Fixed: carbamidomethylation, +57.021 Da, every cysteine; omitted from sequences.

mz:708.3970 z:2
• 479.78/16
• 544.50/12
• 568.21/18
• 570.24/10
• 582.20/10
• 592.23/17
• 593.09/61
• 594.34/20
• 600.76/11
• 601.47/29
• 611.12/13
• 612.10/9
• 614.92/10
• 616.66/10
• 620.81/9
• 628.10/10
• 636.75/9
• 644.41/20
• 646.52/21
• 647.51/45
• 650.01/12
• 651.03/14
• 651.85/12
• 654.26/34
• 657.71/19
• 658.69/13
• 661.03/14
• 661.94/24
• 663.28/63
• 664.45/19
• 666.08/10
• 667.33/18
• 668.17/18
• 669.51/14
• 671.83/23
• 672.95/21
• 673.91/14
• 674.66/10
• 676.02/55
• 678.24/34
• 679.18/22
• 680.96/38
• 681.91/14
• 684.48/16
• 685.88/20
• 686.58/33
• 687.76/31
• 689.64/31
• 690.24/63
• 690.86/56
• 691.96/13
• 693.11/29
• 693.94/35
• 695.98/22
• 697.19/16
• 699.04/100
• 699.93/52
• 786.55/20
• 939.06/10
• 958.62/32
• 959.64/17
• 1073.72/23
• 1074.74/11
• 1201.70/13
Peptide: TLQDGDEIKLKR 0.98
Formula: C60H106N18O21 | Calculated monoisotopic mass: 1414.7780 Da | Observed mass: 1414.779 Da
Assigned peaks: y8++ = 479.78, y4 = 544.50, y10++ = 601.47, parent-H2O++ = 699.04, y6 = 786.55, y8 = 958.62, y8 iso1 = 959.64, y9 = 1073.72, y9 iso1 = 1074.74, y10 = 1201.70

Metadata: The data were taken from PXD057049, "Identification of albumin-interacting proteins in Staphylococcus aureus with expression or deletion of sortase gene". organism=Staphylococcus aureus. Experimental condition: genotype: wild type; treatment: albumin bait; extract: albumin pull-down. The peptides result from digestion with trypsin. Mass spectrometer: LTQ Orbitrap Elite. Fragmentation method: CID. MS2 resolution: low (0.5 m/z tolerance).